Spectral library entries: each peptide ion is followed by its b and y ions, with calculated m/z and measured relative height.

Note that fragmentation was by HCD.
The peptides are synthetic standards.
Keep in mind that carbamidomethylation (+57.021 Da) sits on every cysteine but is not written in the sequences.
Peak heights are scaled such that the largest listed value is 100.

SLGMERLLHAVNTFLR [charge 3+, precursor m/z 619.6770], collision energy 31
175.119 5 y1
201.123 12 b2
258.145 5 b3
435.271 2 y3
479.267 17 y8 2+
519.282 31 b9 2+
536.319 7 y4
554.800 28 b10 2+
604.334 8 b11 2+
650.362 23 y5
661.356 4 b12 2+
670.401 4 y11 2+
674.329 2 b6
711.880 2 b13 2+
734.923 8 y12 2+
749.430 26 y6
787.413 6 b7
800.443 7 y13 2+
820.468 39 y7
828.954 100 y14 2+
885.496 3 y15 2+
900.497 27 b8
957.526 6 y8
1037.556 5 b9

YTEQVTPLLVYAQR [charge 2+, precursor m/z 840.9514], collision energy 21
175.119 3 y1
265.118 5 b2
303.178 3 y2
374.215 7 y3
394.161 4 b3
480.287 2 y8 2+
522.219 19 b4
530.811 2 y9 2+
537.278 26 y4
621.288 37 b5
636.346 14 y5
644.375 5 y11 2+
708.896 13 y12 2+
722.336 26 b6
749.430 7 y6
759.420 2 y13 2+
862.515 2 y7
932.472 2 b8
959.567 100 y8
1045.556 6 b9
1060.615 93 y9
1144.625 10 b10
1159.683 26 y10
1287.742 9 y11
1307.688 2 b11
1416.785 3 y12

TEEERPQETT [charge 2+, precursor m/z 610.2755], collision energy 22
120.066 5 y1
221.113 26 y2
231.098 40 b2
350.156 10 y3
360.140 12 b3
500.223 19 b8 2+
550.746 100 b9 2+
575.267 29 y5
645.284 27 b5
731.368 15 y6
860.411 32 y7
870.395 26 b7
989.453 72 y8
999.438 40 b8
1100.485 14 b9

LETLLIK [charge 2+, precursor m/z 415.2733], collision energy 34
147.113 52 y1
243.134 47 b2
260.197 75 y2
344.182 54 b3
373.281 46 y3
457.266 36 b4
486.365 19 y4
570.350 5 b5
587.413 100 y5
716.455 75 y6

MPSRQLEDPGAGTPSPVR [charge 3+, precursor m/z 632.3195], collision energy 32
175.119 7 y1
278.166 21 y5 2+
328.690 2 y6 2+
357.192 2 b6 2+
371.240 10 y3
421.713 2 b7 2+
458.272 7 y4
469.756 23 y10 2+
472.234 2 b4
479.227 17 b8 2+
527.270 2 y11 2+
527.753 1 b9 2+
555.325 100 y5
556.264 5 b10 2+
591.791 6 y12 2+
600.292 2 b5
620.293 6 b12 2+
656.373 11 y6
670.817 4 b13 2+
713.394 54 y7
784.431 13 y8
833.929 6 y16 2+
841.453 22 y9
842.419 35 b7
882.455 16 y17 2+
938.505 23 y10
957.446 57 b8
1053.532 3 y11
1111.520 6 b10
1182.557 3 b11
1239.579 3 b12
1340.626 2 b13

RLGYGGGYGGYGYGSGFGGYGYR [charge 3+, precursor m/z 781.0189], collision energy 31
175.119 11 y1
270.192 2 b2
327.214 2 b3
338.182 3 y2
395.204 16 y3
441.217 6 b9 2+
469.728 6 b10 2+
482.220 2 y9 2+
490.277 3 b4
547.299 3 b5
551.259 3 b11 2+
558.267 6 y4
579.770 8 b12 2+
604.320 5 b6
615.289 22 y5
661.342 21 b7
672.310 83 y6
689.812 3 b14 2+
819.378 22 y7
824.405 16 b8
876.400 56 y8
881.426 13 b9
938.448 70 b10
963.432 33 y9
1002.437 10 b21 2+
1020.453 100 y10
1101.511 24 b11
1158.533 63 b12
1183.517 13 y11
1240.538 30 y12
1321.596 11 b13
1378.617 5 b14
1403.601 2 y13
1522.671 3 b16

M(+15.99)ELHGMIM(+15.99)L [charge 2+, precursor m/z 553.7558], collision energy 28
132.102 28 y1
277.085 8 b2
279.137 44 y2
358.149 5 b6 2+
390.169 4 b3
392.221 6 y3
414.691 22 b7 2+
488.208 34 b8 2+
527.228 8 b4
584.250 6 b5
715.290 50 b6
828.374 100 b7
959.469 17 y8
975.410 22 b8

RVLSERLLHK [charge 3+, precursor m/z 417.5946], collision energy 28
147.113 18 y1
284.172 3 y2
333.724 1 y5 2+
369.261 2 b3
371.222 8 b6 2+
427.764 7 b7 2+
456.293 1 b4
484.306 34 b8 2+
498.303 1 y8 2+
552.835 100 b9 2+
585.336 4 b5
967.605 2 b8

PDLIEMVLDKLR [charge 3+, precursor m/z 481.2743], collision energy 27
175.119 8 y1
208.653 8 y3 2+
213.087 49 b2
266.166 5 y4 2+
288.203 11 y2
322.708 30 y5 2+
326.171 30 b3
372.242 14 y6 2+
416.298 32 y3
437.763 19 y7 2+
439.255 14 b4
502.284 32 y8 2+
531.325 73 y4
558.826 51 y9 2+
568.298 41 b5
615.368 59 y10 2+
644.409 100 y5
672.881 89 y11 2+
699.338 41 b6
743.477 30 y6
798.407 11 b7
874.518 19 y7
1003.560 24 y8
1116.645 3 y9

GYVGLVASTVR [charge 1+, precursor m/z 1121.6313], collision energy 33
175.119 100 y1
221.092 14 b2
274.187 20 y2
320.160 18 b3
375.235 12 y3
377.182 59 b4
462.267 75 y4
490.266 71 b5
533.304 24 y5
589.334 30 b6
632.373 20 y6
660.372 20 b7
745.457 4 y7
747.404 4 b8
802.478 8 y8
848.451 2 b9
901.547 6 y9

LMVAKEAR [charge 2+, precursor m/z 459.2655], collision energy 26
175.119 3 y1
245.132 53 b2
246.156 17 y2
252.150 3 y4 2+
287.669 6 y5 2+
337.203 61 y6 2+
344.200 12 b3
375.199 11 y3
402.723 51 y7 2+
415.237 3 b4
503.294 25 y4
574.331 70 y5
672.375 6 b6
673.399 100 y6
804.440 14 y7

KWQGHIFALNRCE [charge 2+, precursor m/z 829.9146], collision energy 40
148.060 6 y1
308.091 19 y2
315.182 8 b2
443.240 7 b3
464.192 24 y3
500.262 3 b4
578.235 22 y4
637.320 18 b5
691.319 19 y5
750.405 6 b6
762.356 45 y6
909.425 100 y7
1022.509 59 y8
1159.568 18 y9
1216.589 37 y10
1344.648 10 y11